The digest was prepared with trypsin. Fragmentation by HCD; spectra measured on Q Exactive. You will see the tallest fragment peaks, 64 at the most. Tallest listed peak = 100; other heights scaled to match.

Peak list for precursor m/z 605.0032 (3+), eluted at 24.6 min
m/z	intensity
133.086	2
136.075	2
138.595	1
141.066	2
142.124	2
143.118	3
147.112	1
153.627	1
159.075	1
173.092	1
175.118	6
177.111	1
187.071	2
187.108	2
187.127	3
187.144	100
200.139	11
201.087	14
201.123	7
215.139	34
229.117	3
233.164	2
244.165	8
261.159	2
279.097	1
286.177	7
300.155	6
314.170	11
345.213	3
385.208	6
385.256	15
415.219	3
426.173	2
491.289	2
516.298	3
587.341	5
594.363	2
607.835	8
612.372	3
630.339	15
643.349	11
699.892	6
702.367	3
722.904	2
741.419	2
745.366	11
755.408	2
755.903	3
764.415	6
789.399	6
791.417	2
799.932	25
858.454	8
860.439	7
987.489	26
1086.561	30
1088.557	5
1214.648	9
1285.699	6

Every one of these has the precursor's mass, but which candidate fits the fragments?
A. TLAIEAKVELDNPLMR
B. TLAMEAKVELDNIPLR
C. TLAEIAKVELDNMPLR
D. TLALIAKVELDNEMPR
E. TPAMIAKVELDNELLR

C (TLAEIAKVELDNMPLR).

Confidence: confident
Assignments: 173.092 int. AE-CO; 175.118 y1; 187.144 a2; 200.139 int. AK; 201.087 int. AE; 201.123 int. VE-CO; 215.139 b2; 229.117 int. VE; 286.177 b3; 314.170 int. LAE; 385.208 int. AEIA; 385.256 y3; 415.219 b4; 516.298 y4; 607.835 y10++; 630.339 y5; 643.349 y11++; 699.892 y12++; 745.366 y6; 755.408 y13-H2O++; 755.903 y13-NH3++; 764.415 y13++; 791.417 y14-NH3++; 799.932 y14++; 858.454 y7; 987.489 y8; 1086.561 y9; 1214.648 y10; 1285.699 y11